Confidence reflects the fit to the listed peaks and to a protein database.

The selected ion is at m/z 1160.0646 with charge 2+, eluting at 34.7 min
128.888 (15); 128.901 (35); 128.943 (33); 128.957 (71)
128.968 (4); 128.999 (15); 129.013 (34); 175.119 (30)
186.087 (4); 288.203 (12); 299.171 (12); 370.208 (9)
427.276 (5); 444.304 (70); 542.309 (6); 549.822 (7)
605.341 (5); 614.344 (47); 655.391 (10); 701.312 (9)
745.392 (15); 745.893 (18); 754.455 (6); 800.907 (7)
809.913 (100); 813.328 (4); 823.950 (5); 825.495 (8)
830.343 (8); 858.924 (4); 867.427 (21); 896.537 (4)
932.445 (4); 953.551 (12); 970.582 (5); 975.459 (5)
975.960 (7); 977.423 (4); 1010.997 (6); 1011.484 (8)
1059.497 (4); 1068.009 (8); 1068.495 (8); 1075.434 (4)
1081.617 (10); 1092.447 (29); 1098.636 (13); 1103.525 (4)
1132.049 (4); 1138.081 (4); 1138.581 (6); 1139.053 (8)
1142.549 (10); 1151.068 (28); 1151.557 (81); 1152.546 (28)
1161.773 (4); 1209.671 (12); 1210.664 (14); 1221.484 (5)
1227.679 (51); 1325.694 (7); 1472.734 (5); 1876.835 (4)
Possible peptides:
#1 IANASEDEFDEQGAAVLDRLR [0.99]
Molecular formula: C97H155N29O37; Monoisotopic mass: 2318.1139 Da; Mass error: +0.3 ppm; Bond coverage: 14 of 20; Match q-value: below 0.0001; Protein: Uncharacterized protein (Amuc_1910, B2UNK8); Residues: 286-306; Taxon: Akkermansia muciniphila; Observed mass: 2318.115 Da; Order not shown by the fragments: S5-E6, G13-D18
Assignments: 175.119 (y1), 186.087 (AN internal), 288.203 (y2), 299.171 (b3), 370.208 (b4), 427.276 (y3-17), 444.304 (y3), 542.309 (y4-17), 549.822 (y10^2), 605.341 (y11-18^2), 614.344 (y11^2), 655.391 (y5-17), 701.312 (b7), 745.392 (y13^2), 745.893 (y13^2 M+1), 754.455 (y6-17), 800.907 (y14-18^2), 809.913 (y14^2), 813.328 (b8-17), 825.495 (y7-17), 867.427 (y15^2), 896.537 (y8-17), 953.551 (y9-17), 970.582 (y9), 975.459 (y17^2), 975.960 (y17^2 M+1), 977.423 (b9), 1059.497 (y19-17^2), 1068.009 (y19^2), 1081.617 (y10-17), 1092.447 (b10), 1098.636 (y10), 1103.525 (y20^2), 1151.068 (parent-18^2), 1151.557 (parent-17^2), 1209.671 (y11-18), 1210.664 (y11-17), 1221.484 (b11), 1227.679 (y11)

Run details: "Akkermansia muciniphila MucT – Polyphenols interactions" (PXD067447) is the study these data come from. organism=Akkermansia muciniphila ATCC BAA-835. Sample details: strain: MucT (ATCC BAA-835); material: cells; medium: basal medium; treatment: vehicle control; time: 21 h. Digestion: trypsin. Mass spectrometer Orbitrap Exploris 480, fragmentation HCD.